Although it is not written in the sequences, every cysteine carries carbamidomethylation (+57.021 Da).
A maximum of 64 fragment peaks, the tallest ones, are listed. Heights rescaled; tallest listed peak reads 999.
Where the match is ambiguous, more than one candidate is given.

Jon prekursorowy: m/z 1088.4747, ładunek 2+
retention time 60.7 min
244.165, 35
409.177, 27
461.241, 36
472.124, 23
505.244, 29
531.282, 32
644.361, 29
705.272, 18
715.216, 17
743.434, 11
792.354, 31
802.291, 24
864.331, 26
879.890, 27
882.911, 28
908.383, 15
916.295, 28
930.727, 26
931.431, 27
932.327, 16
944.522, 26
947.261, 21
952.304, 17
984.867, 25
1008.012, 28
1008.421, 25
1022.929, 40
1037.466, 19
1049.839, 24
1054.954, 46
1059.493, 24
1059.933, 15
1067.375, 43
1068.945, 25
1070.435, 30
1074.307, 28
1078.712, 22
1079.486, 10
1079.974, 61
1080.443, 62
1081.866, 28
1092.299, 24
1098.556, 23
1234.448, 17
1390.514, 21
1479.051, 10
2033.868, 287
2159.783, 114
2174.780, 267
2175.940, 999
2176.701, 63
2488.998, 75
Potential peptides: {"AAPAEEEMDECEAVLASEPK": "90%"}
Molecular formula: C89H142N22O37S2 | Monoisotopic mass: 2174.9348 Da | Precursor error: +0.0 ppm | Backbone bonds with an ion: 5 of 19 | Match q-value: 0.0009 | Observed mass: 2174.935 Da
Matched peaks:
- y2 +PK, 244.165
- y5 +ASE, 531.282
- y6 +L, 644.361
- y7 +V, 743.434
- y18, 2033.868
- y18-H2O++, 1008.421
- parent-H2O++, 1079.486
- parent-NH3++, 1079.974
- parent, 2175.940

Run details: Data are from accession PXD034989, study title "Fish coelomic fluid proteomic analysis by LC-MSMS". Cleavage enzyme: trypsin. Instrument = timsTOF Pro.